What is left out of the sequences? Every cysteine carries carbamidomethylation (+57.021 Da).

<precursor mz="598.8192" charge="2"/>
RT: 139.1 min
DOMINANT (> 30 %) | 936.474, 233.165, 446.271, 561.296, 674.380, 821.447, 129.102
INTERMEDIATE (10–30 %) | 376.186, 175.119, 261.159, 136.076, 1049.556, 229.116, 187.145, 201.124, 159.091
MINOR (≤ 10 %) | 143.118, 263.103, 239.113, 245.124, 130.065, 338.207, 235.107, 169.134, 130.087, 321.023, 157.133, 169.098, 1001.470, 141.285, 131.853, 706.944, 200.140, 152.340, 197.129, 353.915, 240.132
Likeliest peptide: FLDFLDAISR
ID confidence: confident
Competing matches: n/a
PTMs: none
Calculated mass: 1195.6237 Da
Precursor mass error: +0.1 ppm
Explained intensity: 70%
Bond coverage: 7 of 9
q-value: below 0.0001
Protein: Bifunctional glutamine synthetase adenylyltransferase/adenylyl-removing enzyme (glnE, Q1LPP6)
Neutral mass: 1195.624 Da
Residues whose order the peaks leave open: A7-S9
Ion assignments: y1+ at 175.119, internal IS at 201.124, internal LD at 229.116, a2+ at 233.165, internal DF-CO at 235.107, y2-NH3+ at 245.124, b2+ at 261.159, internal DF at 263.103, b3+ at 376.186, y4+ at 446.271, y5+ at 561.296, y6+ at 674.380, y7+ at 821.447, y8+ at 936.474, y9+ at 1049.556

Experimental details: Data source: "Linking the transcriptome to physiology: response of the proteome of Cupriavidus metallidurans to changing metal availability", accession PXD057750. The sample was sourced from Cupriavidus metallidurans CH34. Recorded for this sample: medium: Tris-buffered mineral salt medium with sodium gluconate. The peptides result from digestion with trypsin. The instrument in this experiment was Orbitrap Exploris 480; ions were fragmented by HCD.